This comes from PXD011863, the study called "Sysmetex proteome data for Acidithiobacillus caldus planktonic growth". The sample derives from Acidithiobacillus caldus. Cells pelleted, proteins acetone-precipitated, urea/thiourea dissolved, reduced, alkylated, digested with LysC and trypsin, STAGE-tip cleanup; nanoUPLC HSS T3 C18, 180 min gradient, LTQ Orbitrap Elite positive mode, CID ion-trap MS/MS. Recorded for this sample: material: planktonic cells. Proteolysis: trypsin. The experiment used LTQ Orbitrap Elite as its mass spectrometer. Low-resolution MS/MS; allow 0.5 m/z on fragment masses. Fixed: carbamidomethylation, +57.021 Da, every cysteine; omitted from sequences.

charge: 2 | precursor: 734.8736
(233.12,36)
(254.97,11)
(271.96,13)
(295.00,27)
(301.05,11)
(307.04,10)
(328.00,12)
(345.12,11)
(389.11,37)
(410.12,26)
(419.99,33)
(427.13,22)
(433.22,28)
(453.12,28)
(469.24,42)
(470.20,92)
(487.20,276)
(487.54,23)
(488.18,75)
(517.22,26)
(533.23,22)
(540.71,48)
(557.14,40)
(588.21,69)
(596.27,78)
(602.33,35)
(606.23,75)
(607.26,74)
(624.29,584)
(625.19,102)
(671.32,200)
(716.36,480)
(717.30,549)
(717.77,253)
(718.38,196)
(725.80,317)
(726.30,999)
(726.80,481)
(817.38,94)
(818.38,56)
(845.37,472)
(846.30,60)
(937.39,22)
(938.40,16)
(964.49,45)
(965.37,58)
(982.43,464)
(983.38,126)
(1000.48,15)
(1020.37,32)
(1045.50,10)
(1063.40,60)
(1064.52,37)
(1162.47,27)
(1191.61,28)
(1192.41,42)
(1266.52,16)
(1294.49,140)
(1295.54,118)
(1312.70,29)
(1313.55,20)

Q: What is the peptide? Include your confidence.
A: FIQGNREHPTNR
Estimated confidence: 0.99
Not ruled out: nothing close

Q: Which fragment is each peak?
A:
ion	m/z
parent-H2O^2	726.30
y5	624.29
parent-NH3^2	726.80
b6	716.36
b7	845.37
b8	982.43
y4	487.20
b11	1294.49
b8+i	983.38
b11+i	1295.54
y5+i	625.19
a7	817.38
y4-NH3	470.20
y5-H2O	606.23
b7+i	846.30
y9-NH3	1063.40
b8-NH3	965.37
b8-H2O	964.49
y4-H2O	469.24
b3	389.11
y9-NH3+i	1064.52
a2	233.12
y10-NH3	1191.61
b10-H2O	1162.47